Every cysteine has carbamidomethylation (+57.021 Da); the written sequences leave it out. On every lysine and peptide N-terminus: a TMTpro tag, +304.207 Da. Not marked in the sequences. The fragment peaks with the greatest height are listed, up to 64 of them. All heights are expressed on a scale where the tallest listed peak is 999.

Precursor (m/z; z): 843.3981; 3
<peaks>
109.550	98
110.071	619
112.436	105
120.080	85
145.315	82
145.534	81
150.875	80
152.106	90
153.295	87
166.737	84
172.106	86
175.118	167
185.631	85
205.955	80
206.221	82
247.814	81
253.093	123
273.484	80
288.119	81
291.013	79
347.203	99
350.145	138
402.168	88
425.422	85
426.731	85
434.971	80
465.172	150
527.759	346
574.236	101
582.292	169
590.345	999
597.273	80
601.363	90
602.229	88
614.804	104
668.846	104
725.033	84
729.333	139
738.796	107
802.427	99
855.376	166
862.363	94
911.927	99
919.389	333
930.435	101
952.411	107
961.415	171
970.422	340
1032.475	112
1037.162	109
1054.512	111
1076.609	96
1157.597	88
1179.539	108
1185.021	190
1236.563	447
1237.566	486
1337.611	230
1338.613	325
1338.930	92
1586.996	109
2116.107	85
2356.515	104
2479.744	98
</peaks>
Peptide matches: {"VADPDHDHTGFLTEY[+79.9663]VATR": 0.99}
PTMs: phosphorylation on Y15
Theoretical neutral mass: 2527.1705 Da
Share of listed intensity explained: 55%
Source protein: Mitogen-activated protein kinase 1 (MAPK1, P28482)
Location: 173-191
Observed mass: 2527.172 Da
Fragment annotation:
* 590.345 = b3
* 110.071 = imm(H)
* 1237.566 = y10 M+1
* 1236.563 = y10
* 527.759 = b7^2
* 919.389 = y7
* 1338.613 = y11 M+1
* 1337.611 = y11
* 961.415 = y16-NH3^2
* 175.118 = y1
* 855.376 = y14-NH3^2
* 465.172 = internal-DPDH
* 350.145 = internal-PDH
* 253.093 = internal-DH
* 1032.475 = y8
* 1054.512 = b7
* 1179.539 = y9
* 347.203 = y3
* 802.427 = b5
* 602.229 = internal-PDHDH
* 120.080 = imm(F)

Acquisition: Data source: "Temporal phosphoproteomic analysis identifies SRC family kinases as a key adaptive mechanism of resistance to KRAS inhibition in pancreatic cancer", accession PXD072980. The sample derives from Homo sapiens. The study asks how KRAS-mutant pancreatic cancer cells adapt to (K)RAS inhibitors, using temporal phosphotyrosine profiling after treatment of cell lines and patient-derived models. Treatment time points are multiplexed with TMT, so each run holds several conditions of one model. Experimental condition: strain: SU.86.86; material: pancreatic cancer cells. The peptides come from proteins digested with trypsin. For these measurements the instrument was Orbitrap Exploris 480 and fragmentation was done by HCD.